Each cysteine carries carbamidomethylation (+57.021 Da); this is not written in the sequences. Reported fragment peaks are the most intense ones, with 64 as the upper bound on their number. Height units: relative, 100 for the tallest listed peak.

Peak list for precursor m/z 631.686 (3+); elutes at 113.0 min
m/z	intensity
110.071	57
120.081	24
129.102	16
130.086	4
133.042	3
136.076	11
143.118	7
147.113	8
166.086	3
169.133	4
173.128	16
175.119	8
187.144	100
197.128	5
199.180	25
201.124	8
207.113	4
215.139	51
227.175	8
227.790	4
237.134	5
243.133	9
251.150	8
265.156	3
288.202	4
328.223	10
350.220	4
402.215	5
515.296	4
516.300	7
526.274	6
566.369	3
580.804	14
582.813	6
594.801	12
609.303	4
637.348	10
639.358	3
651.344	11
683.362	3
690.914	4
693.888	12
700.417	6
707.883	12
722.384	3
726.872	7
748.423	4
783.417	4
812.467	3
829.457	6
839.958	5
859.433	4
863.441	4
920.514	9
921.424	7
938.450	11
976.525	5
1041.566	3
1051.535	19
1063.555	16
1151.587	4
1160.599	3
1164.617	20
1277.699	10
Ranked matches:
* TLLISTLHRPMDLHVF 99%
Modifications: none; Formula: C87H141N23O22S; Calculated monoisotopic mass: 1892.0342 Da; Backbone bonds with an ion: 9 of 15; From protein: Prolow-density lipoprotein receptor-related protein 1 (Lrp1, Q91ZX7); Position in protein: 3267-3282; Neutral mass: 1892.036 Da; Specificity: one end was not made by the enzyme
Fragment annotation:
- imm. H, 110.071
- imm. F, 120.081
- y1, 166.086
- int(IS-CO), 173.128
- a2, 187.144
- b2-H2O, 197.128
- int(LL-CO), 199.180
- int(IS), 201.124
- b2, 215.139
- int(LL), 227.175
- int(HV), 237.134
- int(LH), 251.150
- y2, 265.156
- b3, 328.223
- int(LHV), 350.220
- y3, 402.215
- y4, 515.296
- y11++, 683.362
- y12++, 726.872
- y13++, 783.417
- y14++, 839.958
- y9, 1151.587

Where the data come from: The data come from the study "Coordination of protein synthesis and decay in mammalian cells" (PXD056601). Species of origin: Mus musculus. Digestion enzyme: trypsin. The spectra come from Orbitrap Exploris 480, and fragmentation was by HCD.